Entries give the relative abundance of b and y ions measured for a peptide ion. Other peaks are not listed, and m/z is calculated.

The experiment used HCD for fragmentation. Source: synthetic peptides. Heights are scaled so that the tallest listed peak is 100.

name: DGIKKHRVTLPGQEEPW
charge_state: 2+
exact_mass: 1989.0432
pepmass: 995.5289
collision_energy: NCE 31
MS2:
205.097,12 y1+;286.140,1 b3+;302.150,100 y2+;431.193,2 y3+;542.330,6 b5+;574.849,3 b10++
623.375,2 b11++;651.886,2 b12++;679.389,1 b6+;715.915,9 b13++;724.868,1 y12++;780.436,22 b14++
788.915,2 y13++;835.490,5 b7+;842.368,36 y7+;844.958,72 b15++;852.963,4 y14++;893.484,10 b16++
934.558,6 b8+;938.015,17 y16++;955.452,5 y8+;1035.606,5 b9+;1148.690,35 b10+;1245.743,1 b11+
1302.764,2 b12+;1311.669,3 y11+;1430.823,2 b13+;1448.728,5 y12+;1559.865,2 b14+;1688.908,2 b15+

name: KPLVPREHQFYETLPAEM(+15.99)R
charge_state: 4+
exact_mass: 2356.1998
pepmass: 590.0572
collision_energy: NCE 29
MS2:
175.119,5 y1+;226.155,2 b2+;310.147,71 y5++;322.154,4 y2+;362.545,2 b9+++;366.689,3 y6++
411.568,2 b10+++;438.307,6 b4+;451.197,6 y3+;465.923,3 b11+++;479.285,2 b8++;508.937,8 b12+++
522.234,13 y4+;542.619,14 b13+++;580.314,1 b14+++;616.849,16 b10++;619.287,100 y5+;698.380,14 b11++
732.371,3 y6+;762.902,26 b12++;813.425,43 b13++;833.419,3 y7+;869.967,10 b14++;957.563,2 b8+

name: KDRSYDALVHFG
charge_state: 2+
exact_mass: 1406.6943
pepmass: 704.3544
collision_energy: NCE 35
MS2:
223.108,22 y2+;244.129,5 b2+;360.167,79 y3+;383.180,4 b6++;400.230,9 b3+;418.698,12 b7++
459.235,6 y4+;475.241,38 b8++;524.775,9 b9++;593.304,41 b10++;643.356,3 y6+;650.326,4 b5+
666.838,6 b11++;765.353,55 b6+;836.390,35 b7+;949.474,77 b8+;1048.542,100 b9+

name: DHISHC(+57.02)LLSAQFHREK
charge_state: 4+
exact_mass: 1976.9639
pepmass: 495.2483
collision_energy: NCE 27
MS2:
147.113,72 y1+;253.093,70 b2+;285.161,31 y4++;295.638,22 b5++;366.177,14 b3+;375.653,51 b6++
432.195,23 b7++;432.257,10 y3+;453.209,11 b4+;458.243,18 y7++;463.575,24 y11+++;488.737,12 b8++
501.759,41 y8++;509.261,21 y12+++;532.253,9 b9++;538.272,47 y13+++;558.301,100 y9++;568.279,9 b14+++
569.315,9 y4+;575.967,65 y14+++;590.268,14 b5+;611.293,18 b15+++;614.844,70 y10++;694.859,48 y11++
716.384,14 y5+;763.388,19 y12++